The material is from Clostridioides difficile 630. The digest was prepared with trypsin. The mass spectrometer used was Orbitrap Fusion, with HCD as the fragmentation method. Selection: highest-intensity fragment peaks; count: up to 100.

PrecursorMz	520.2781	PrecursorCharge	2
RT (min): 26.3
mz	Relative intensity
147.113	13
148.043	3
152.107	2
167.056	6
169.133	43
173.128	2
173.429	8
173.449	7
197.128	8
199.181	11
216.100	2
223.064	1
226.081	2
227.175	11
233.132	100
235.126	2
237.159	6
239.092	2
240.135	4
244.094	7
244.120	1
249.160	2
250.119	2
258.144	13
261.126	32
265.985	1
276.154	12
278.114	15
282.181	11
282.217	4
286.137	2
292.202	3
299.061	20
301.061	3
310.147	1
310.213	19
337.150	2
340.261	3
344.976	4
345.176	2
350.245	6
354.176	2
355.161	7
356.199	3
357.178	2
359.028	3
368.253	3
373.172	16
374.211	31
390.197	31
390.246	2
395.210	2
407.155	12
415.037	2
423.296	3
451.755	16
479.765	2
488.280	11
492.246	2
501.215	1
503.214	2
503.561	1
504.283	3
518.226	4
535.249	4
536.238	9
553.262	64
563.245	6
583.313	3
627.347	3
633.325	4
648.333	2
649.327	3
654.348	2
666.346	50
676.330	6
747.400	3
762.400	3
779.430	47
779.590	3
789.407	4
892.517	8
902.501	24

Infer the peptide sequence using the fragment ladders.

Precursor record: m/z 520.2781 | charge 2+ | neutral mass 1038.542 Da.

y series read C-terminus first; origin at water plus a proton (19.018):
y1 147.113: +128.095 = K
y2 276.154: +129.041 = E
y3 390.197: +114.043 = N
y4 553.262: +163.065 = Y
y5 666.346: +113.084 = L/I
y6 779.430: +113.084 = L/I
y7 892.517: +113.087 = L/I
From the end of the y ladder to the whole peptide (MH+): 147.03 = M(+15.99)

Stepping through the b ions from the N-terminus, beginning from a proton (1.007):
b2 261.126: +260.119 = a mass that would fit L/I + M(+15.99), or P + Y
b3 374.211: +113.085 = L/I

This spectrum was matched to M[+15.9949]LLIYNEK, which has a computed mass of 1038.542 Da. Note that the steps do not separate L from I.

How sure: 99%
Matched peaks: 147.113 [y1], 276.154 [y2], 390.197 [y3], 553.262 [y4], 666.346 [y5], 779.430 [y6], 892.517 [y7], 261.126 [b2], 374.211 [b3], 258.144 [y2-H2O], 373.172 [y3-NH3], 535.249 [y4-H2O], 536.238 [y4-NH3], 648.333 [y5-H2O], 762.400 [y6-NH3], 197.128 [b2-CH4SO], 310.213 [b3-CH4SO], 356.199 [b3-H2O], 423.296 [b4-CH4SO], 233.132 [a2], 488.280 [parent-CH4SO 2+], 199.181 [internal LL-CO], 226.081 [internal NE-H2O], 227.175 [internal LL], 244.094 [internal NE], 250.119 [internal YN-CO], 278.114 [internal YN], 340.261 [internal LLI], 407.155 [internal YNE], 504.283 [internal LIYN]